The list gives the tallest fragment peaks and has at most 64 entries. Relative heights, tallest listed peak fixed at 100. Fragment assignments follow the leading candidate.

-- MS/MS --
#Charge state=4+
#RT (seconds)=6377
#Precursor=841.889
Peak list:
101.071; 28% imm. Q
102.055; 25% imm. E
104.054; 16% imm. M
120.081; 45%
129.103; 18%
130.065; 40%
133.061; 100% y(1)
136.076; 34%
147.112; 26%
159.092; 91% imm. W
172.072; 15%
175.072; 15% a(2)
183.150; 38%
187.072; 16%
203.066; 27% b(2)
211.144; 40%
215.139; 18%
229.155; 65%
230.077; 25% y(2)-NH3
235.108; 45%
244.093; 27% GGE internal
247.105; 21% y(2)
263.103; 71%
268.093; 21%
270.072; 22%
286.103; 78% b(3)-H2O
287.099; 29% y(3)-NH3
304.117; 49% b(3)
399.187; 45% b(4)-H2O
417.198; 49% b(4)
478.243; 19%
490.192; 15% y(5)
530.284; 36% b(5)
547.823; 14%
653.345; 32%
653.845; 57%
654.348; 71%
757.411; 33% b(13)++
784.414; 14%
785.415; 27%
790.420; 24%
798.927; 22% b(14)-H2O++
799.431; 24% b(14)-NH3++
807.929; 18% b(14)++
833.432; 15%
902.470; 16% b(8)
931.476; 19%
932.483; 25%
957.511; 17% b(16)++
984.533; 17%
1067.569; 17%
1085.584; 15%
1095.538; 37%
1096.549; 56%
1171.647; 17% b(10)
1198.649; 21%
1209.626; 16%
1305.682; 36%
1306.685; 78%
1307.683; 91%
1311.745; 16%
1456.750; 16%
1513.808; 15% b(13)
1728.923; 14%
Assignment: DSTLIMQLLRDNLTLWTSDQQDDDGGEGNN - 0.90
Modified residues: none | Elemental formula: C138H218N40O56S | Explained intensity: 40% | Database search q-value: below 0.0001 | Protein: 14-3-3 protein gamma (Ywhag, P61982) | Location: 218-247 | Organism: Mus musculus | Stretches of unproven order: D1-S2, M6-L8, L9-R10, D11-L13, L15-W16, T17-G25, G26-G28

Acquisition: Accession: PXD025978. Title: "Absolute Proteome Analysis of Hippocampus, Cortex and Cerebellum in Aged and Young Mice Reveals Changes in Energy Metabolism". Sample species: Mus musculus. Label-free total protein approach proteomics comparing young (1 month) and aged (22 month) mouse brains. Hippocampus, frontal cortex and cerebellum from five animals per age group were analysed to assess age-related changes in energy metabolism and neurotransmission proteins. Sample details: strain: C57BL/10J; extract: SDS lysate, MED FASP LysC and trypsin digest. Protease used: trypsin. Recorded with HCD fragmentation (instrument: Q Exactive HF).